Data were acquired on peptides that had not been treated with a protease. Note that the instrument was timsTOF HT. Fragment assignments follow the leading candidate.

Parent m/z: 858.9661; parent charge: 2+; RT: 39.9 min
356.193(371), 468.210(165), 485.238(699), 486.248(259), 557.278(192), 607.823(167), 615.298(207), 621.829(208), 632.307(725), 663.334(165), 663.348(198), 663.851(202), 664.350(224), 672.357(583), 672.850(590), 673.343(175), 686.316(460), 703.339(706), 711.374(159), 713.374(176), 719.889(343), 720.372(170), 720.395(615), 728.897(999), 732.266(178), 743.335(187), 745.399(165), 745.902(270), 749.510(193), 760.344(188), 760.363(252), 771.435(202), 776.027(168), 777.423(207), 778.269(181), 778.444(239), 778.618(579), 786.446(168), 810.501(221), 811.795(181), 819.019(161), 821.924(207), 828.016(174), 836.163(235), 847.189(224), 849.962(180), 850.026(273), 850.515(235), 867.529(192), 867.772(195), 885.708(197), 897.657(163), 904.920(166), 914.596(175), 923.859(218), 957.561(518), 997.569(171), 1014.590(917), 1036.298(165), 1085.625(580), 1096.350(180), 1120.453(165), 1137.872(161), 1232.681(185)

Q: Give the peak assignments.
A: 356.193 b3, 468.210 b4-NH3, 485.238 b4, 621.829 b12++, 632.307 b5, 663.348 b13-H2O++, 663.851 b13-NH3++, 664.350 b13-NH3++ isotope, 672.357 b13++, 672.850 y13-NH3++, 686.316 b6-NH3, 703.339 b6, 719.889 b14-H2O++, 720.372 b14-NH3++, 728.897 b14++, 743.335 b7-NH3, 745.399 y14++, 745.902 y14++ isotope, 760.363 b7, 849.962 precursor-H2O++, 957.561 y9, 997.569 y10-NH3, 1014.590 y10, 1085.625 y11, 1232.681 y12

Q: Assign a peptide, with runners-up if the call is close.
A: NLQEFAGPSGKLTLLE
Confidence: 0.99
Also possible: none close

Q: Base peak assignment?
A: Ion: b14++. m/z: 728.897. Corresponds to the first 14 residues (NLQEFAGPSGKLTL), charge 2+.

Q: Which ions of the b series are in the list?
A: b3, b4, b5, b6, b7, b12, b13 and b14.